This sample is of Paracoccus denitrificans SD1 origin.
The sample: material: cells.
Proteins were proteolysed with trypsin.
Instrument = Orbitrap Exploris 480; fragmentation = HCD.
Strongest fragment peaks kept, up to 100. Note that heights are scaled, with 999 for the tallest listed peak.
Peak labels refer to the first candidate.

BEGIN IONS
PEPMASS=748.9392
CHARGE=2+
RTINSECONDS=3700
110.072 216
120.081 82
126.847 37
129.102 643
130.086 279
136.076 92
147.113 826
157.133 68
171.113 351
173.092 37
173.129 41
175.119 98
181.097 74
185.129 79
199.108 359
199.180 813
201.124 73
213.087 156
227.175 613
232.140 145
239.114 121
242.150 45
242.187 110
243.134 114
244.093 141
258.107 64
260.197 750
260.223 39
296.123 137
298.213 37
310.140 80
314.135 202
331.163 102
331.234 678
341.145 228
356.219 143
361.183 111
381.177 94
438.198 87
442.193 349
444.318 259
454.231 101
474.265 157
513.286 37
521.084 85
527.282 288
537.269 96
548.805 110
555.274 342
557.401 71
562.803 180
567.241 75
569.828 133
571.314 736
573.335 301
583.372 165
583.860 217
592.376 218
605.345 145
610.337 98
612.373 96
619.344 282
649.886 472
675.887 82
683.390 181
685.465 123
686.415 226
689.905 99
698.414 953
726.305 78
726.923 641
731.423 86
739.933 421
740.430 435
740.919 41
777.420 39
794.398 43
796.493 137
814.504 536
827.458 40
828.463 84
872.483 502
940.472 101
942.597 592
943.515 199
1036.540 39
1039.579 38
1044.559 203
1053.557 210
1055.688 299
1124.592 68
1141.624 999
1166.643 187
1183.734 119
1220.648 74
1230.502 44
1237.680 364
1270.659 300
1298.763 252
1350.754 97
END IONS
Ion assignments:
  129.102 y1-18
  130.086 y1-17
  147.113 y1
  157.133 int(LA-28)
  171.113 a2
  181.097 b2-18
  185.129 int(LA)
  199.108 b2
  213.087 int(PD)
  242.150 int(QL)
  242.187 y2-18
  244.093 int(DQ)
  258.107 int(EQ)
  260.197 y2
  296.123 b3-18
  298.213 int(LLA)
  314.135 b3
  331.234 y3
  341.145 int(PDQ)
  442.193 b4
  444.318 y4
  454.231 int(PDQL)
  527.282 b9^2+
  537.269 b5-18
  555.274 b5
  557.401 y5
  583.372 y10-18^2+
  583.860 y10-17^2+
  592.376 y10^2+
  610.337 b11-18^2+
  619.344 b11^2+
  649.886 y11^2+
  675.887 b12^2+
  685.465 y6
  689.905 y12-17^2+
  698.414 y12^2+
  739.933 parent-18^2+
  740.430 parent-17^2+
  794.398 b7-18
  796.493 y7-18
  814.504 y7
  940.472 b8
  942.597 y8
  1036.540 b9-17
  1053.557 b9
  1055.688 y9
  1166.643 b10
  1183.734 y10
  1220.648 b11-17
  1237.680 b11
  1298.763 y11
  1350.754 b12
Proposed peptides:
  TPDQLKEQLLALK [0.99]
Chemical formula: C67H117N17O21 | Calculated mass: 1495.8610 Da | Precursor mass error: +1.9 ppm | Intensity explained: 60% | Cleavages seen: 12 of 12 | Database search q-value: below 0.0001 | Protein match: Large ribosomal subunit protein uL29 (rpmC, A1B035) | Precursor neutral mass: 1495.864 Da | Residues whose order the peaks leave open: none
Likely co-fragmented peptide: LIEPTAGEIVIEGR (2+), giving y1 175.119, b2 227.175, y2 232.140, b3 356.219, y3 361.183, y4 474.265, y5 573.335, y6 686.415, y8 872.483, y9 943.515, y11 1141.624, y12 1270.659